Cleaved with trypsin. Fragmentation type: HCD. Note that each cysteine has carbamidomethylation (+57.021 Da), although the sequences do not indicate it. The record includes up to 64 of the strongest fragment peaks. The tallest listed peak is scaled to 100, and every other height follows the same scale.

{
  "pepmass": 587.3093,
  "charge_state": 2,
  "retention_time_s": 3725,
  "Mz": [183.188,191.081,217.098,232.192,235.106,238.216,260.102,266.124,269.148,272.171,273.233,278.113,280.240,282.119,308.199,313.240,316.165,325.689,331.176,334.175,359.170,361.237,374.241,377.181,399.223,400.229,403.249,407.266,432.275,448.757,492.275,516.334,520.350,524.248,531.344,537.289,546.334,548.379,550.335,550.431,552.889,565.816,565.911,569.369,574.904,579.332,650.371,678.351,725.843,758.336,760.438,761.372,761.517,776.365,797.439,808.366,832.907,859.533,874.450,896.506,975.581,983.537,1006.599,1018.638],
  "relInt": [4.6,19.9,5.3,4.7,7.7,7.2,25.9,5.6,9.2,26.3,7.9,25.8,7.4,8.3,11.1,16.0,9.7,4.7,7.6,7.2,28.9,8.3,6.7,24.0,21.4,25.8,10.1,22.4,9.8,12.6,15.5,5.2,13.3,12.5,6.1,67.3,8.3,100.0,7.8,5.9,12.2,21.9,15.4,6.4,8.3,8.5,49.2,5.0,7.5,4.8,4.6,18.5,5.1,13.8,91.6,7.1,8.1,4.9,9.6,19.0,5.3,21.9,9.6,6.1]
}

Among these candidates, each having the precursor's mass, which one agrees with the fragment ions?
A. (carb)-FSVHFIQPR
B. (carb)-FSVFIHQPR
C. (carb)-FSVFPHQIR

Answer: B
Count the b and y ions that match: 11 for A, 16 for B and 12 for C.

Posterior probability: 0.99
Fragment ions: 797.439 y6 | 537.289 y4 | 650.371 y5 | 359.170 b3-H2O | 272.171 y2 | 260.102 b2-H2O | 278.113 b2 | 400.229 y3 | 377.181 b3 | 983.537 y8 | 399.223 y6^2+ | 191.081 b1 | 896.506 y7 | 492.275 y8^2+ | 448.757 y7^2+ | 524.248 b4 | 316.165 int. SVF-H2O | 269.148 y4^2+ | 334.175 int. SVF | 266.124 int. HQ | 325.689 y5^2+